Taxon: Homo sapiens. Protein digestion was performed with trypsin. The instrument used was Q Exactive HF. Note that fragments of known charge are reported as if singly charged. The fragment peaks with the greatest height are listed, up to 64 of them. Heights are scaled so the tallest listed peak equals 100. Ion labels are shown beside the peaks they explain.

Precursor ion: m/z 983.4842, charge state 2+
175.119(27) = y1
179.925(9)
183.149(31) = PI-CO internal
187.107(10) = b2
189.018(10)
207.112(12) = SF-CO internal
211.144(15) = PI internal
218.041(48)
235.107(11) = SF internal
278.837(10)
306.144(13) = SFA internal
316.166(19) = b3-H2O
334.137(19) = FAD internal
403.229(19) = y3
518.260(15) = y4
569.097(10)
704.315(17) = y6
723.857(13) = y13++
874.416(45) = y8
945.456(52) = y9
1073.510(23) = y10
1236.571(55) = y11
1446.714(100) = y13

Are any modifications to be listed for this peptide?
No reportable modification.

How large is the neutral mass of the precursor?
The expression (m/z − 1.00728) × 2 evaluates to 1964.954 Da.

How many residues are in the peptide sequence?
18 residues.

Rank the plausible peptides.
- VSFADPIYQAGLADDIDR: 0.99

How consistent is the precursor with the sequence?
m/z (calc) = 983.4813; error = +3.0 ppm.

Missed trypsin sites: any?
No, none.